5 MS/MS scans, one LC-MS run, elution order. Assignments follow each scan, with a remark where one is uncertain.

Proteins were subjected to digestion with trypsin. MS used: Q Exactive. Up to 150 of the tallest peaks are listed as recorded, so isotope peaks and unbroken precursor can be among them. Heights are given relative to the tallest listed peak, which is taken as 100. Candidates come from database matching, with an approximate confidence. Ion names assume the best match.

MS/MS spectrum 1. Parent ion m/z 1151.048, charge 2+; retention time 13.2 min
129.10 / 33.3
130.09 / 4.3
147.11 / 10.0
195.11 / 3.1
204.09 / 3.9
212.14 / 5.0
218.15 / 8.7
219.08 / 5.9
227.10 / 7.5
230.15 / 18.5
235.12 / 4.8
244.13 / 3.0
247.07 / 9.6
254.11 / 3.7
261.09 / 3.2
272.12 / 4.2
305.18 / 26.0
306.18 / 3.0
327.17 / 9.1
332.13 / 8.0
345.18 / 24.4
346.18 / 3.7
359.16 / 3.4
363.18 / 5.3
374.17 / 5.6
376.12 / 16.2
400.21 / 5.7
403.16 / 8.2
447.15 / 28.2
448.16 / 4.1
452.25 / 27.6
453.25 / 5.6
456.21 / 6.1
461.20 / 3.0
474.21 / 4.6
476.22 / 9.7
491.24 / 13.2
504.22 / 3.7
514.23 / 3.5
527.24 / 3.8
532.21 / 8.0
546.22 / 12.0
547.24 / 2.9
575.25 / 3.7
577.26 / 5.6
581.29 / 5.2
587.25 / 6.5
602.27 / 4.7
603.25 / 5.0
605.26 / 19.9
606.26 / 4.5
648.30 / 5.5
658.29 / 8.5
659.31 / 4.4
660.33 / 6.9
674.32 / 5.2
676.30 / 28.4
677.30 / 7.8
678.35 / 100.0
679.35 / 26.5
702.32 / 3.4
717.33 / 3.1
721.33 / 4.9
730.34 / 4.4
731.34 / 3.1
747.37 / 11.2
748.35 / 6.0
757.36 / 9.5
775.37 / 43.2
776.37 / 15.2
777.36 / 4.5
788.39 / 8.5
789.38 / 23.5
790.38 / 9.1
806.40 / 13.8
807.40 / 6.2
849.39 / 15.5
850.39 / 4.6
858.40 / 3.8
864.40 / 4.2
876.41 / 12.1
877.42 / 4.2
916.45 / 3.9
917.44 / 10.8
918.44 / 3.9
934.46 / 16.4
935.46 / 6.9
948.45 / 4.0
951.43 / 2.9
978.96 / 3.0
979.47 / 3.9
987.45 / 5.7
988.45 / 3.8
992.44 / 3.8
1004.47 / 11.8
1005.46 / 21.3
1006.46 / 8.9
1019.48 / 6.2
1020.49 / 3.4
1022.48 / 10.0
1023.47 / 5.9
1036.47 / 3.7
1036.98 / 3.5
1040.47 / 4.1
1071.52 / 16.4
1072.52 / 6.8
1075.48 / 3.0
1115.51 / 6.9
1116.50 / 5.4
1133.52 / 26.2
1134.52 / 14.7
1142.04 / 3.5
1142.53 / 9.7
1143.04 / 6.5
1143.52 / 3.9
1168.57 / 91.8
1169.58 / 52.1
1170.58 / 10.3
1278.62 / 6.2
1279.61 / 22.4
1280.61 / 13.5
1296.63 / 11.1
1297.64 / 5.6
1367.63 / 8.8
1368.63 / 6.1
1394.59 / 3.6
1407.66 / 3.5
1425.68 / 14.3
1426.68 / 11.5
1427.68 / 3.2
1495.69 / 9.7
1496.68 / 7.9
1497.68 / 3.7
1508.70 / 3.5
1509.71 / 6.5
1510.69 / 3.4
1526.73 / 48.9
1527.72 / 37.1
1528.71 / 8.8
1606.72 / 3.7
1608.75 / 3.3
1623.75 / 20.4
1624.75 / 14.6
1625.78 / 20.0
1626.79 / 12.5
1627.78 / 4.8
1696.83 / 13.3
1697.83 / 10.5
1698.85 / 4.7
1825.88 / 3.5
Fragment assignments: no assignments
Peptide candidates: unidentified

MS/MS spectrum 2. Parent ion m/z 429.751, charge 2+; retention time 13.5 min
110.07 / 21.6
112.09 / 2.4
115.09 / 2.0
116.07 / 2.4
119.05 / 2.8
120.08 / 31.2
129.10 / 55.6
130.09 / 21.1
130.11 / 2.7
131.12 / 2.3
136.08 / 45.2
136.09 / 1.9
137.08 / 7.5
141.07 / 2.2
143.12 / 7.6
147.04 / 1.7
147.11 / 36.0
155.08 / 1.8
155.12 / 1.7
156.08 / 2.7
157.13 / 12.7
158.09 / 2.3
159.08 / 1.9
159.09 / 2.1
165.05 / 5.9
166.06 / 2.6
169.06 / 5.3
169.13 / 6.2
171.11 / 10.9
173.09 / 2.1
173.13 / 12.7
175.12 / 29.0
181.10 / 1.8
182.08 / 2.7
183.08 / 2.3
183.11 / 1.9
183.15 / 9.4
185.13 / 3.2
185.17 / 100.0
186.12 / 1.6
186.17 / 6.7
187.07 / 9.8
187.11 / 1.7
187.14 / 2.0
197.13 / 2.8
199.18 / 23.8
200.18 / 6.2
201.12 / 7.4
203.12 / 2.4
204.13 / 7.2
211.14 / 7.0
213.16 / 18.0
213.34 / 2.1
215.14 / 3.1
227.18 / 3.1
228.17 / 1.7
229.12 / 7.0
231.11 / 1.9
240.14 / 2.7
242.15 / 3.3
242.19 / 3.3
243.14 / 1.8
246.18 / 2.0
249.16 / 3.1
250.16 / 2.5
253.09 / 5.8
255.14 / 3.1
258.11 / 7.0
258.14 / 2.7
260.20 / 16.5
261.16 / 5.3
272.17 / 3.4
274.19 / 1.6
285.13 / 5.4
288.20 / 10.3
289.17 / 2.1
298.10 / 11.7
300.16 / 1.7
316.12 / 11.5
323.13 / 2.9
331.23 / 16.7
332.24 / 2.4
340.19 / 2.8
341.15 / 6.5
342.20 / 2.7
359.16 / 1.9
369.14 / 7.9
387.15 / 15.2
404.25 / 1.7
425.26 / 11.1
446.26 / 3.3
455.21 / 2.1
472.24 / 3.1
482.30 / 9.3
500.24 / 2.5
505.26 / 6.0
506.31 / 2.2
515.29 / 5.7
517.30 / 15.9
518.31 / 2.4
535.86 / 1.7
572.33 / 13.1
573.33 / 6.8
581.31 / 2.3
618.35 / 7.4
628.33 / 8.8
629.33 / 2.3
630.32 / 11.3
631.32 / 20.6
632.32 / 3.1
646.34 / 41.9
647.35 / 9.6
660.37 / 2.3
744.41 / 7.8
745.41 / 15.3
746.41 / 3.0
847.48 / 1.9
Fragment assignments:
y1: 147.11
y2: 260.20
y3: 331.23
y4: 446.26
y5: 517.30
y6: 646.34
y7: 745.41
b2: 213.16
b3: 342.20
y1-H2O: 129.10
y1-NH3: 130.09
y2-H2O: 242.19
y6-H2O: 628.33
a2: 185.17
internal ADA: 258.11
internal EAD-H2O: 298.10
internal VEA: 300.16
internal EAD: 316.12
internal EADA: 387.15
y1-H2O isotope: 130.11
a2 isotope: 186.17
y3 isotope: 332.24
y6 isotope: 647.35
y7 isotope: 746.41
Peptide candidates:
1. LVEADALK, probability 98%

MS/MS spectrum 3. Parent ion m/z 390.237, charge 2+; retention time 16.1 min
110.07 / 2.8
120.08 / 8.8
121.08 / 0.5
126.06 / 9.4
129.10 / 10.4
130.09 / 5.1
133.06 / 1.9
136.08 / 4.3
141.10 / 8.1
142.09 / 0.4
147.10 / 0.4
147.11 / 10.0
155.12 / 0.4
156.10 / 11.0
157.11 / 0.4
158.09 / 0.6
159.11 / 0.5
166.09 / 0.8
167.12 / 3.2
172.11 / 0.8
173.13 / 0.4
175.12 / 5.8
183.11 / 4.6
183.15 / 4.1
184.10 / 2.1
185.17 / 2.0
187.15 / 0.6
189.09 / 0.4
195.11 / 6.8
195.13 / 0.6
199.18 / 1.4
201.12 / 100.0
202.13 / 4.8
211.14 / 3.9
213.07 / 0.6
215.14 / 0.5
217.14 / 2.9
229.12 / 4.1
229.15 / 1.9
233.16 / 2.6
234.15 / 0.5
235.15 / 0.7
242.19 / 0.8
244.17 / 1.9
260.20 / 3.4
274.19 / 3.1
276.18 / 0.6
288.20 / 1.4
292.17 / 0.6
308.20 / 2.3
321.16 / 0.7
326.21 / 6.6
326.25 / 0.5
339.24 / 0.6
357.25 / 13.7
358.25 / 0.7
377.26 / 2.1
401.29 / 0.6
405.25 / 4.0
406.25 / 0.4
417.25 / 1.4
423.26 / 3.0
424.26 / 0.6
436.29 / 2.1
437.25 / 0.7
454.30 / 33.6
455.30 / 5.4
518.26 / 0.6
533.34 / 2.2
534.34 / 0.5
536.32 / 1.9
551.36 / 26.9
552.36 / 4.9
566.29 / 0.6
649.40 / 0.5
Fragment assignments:
y1: 147.11
y2: 244.17
y3: 357.25
y4: 454.30
y5: 551.36
y5++: 276.18
b2: 229.12
y1-H2O: 129.10
y1-NH3: 130.09
y3-H2O: 339.24
y4-H2O: 436.29
a2: 201.12
internal PP-CO: 167.12
internal LP-CO: 183.15
internal PP: 195.11
internal LP: 211.14
internal LPP: 308.20
internal PPLP: 405.25
a2 isotope: 202.13
y3 isotope: 358.25
internal PPLP isotope: 406.25
y4 isotope: 455.30
y5 isotope: 552.36
Peptide candidates:
1. DLPPLPK, probability 85%

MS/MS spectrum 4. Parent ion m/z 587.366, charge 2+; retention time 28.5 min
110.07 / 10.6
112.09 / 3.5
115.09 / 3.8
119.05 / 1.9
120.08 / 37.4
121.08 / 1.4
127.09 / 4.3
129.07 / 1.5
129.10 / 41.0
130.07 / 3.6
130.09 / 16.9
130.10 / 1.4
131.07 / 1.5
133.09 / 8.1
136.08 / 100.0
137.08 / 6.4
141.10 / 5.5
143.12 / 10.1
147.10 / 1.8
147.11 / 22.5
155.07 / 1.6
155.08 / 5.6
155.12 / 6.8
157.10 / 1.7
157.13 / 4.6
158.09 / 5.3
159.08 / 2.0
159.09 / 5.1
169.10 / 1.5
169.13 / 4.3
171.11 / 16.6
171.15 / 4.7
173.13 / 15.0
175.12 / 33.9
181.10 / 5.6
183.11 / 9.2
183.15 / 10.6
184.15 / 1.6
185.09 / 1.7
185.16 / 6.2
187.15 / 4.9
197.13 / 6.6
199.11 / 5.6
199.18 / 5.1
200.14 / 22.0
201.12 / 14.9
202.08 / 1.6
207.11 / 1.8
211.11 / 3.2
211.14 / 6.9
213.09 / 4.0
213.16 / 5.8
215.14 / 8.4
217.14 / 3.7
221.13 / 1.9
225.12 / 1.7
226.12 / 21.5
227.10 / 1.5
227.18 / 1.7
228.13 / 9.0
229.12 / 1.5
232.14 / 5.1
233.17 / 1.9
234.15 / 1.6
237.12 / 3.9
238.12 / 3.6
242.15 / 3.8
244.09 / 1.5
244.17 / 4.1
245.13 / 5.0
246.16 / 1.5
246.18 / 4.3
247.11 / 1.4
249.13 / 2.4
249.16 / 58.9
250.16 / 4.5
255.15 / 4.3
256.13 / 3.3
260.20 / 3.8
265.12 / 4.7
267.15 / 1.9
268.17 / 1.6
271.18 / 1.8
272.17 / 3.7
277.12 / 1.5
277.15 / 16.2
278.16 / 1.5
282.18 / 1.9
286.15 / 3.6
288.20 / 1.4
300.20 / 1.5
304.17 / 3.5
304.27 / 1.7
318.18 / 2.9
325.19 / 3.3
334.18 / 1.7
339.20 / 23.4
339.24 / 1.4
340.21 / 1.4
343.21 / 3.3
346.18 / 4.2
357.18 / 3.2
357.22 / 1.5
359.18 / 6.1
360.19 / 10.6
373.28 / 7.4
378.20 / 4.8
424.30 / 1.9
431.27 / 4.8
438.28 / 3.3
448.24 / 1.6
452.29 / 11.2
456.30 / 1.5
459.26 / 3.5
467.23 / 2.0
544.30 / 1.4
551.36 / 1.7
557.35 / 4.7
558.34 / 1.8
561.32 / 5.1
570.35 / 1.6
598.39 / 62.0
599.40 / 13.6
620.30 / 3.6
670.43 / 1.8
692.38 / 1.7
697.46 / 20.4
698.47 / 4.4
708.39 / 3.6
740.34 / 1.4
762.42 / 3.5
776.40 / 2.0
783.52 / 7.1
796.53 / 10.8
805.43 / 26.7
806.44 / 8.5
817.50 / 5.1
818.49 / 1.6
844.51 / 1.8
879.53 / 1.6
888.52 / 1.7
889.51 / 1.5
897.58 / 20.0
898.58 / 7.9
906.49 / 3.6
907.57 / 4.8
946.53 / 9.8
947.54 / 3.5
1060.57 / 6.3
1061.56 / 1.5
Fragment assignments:
y1: 147.11
y2: 260.20
y3: 373.28
y5: 598.39
y6: 697.46
y7: 796.53
y8: 897.58
b2: 277.15
b3: 378.20
y1-H2O: 129.10
y1-NH3: 130.09
b3-H2O: 360.19
b4-H2O: 459.26
b5-H2O: 558.34
a2: 249.16
internal PQL: 339.20
internal PQLL: 452.29
imm(Y): 136.08
imm(Y) isotope: 137.08
a2 isotope: 250.16
b2 isotope: 278.16
internal PQL isotope: 340.21
y5 isotope: 599.40
y8 isotope: 898.58
Peptide candidates:
1. LYTVVPQLLK, probability 95%

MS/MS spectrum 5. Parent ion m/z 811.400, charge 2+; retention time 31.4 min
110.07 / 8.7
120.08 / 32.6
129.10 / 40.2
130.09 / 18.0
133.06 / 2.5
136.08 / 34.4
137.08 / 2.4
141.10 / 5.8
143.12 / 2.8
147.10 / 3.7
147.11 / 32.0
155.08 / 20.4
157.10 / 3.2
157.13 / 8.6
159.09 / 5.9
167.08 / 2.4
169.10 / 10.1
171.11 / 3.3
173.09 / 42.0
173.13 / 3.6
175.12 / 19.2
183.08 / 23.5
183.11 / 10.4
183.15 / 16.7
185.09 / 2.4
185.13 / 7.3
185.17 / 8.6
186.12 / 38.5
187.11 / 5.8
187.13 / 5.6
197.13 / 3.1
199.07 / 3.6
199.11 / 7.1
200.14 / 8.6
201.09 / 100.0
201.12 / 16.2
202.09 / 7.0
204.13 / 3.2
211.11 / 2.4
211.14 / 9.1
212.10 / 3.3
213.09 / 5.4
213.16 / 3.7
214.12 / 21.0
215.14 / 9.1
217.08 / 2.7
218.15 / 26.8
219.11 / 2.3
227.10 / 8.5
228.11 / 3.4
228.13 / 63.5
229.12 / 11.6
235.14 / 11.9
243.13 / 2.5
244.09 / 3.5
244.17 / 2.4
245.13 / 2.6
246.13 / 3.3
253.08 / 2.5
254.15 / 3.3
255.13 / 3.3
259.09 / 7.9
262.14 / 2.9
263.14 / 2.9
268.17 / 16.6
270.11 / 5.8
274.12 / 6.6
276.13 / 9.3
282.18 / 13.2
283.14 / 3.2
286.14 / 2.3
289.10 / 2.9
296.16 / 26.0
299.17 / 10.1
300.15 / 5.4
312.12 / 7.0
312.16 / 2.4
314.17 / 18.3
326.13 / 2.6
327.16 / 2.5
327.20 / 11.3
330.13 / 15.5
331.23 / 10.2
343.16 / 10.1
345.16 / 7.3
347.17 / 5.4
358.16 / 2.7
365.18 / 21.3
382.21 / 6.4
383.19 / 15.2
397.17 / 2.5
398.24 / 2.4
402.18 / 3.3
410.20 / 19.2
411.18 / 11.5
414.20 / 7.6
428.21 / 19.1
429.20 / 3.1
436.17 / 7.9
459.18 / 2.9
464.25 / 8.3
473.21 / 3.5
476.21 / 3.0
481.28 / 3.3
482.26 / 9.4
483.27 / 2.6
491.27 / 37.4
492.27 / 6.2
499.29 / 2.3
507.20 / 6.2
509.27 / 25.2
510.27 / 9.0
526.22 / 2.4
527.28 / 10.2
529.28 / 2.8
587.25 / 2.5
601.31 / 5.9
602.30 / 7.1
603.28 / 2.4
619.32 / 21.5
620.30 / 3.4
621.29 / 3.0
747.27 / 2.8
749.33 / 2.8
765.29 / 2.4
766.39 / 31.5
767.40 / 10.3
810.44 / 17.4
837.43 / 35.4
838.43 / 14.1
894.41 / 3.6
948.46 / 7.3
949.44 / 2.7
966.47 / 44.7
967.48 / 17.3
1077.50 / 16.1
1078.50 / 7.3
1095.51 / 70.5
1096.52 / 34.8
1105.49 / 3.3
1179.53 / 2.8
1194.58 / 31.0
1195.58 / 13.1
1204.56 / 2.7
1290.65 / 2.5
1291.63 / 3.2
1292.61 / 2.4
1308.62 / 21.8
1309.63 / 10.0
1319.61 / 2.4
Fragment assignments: no assignments
Peptide candidates: unidentified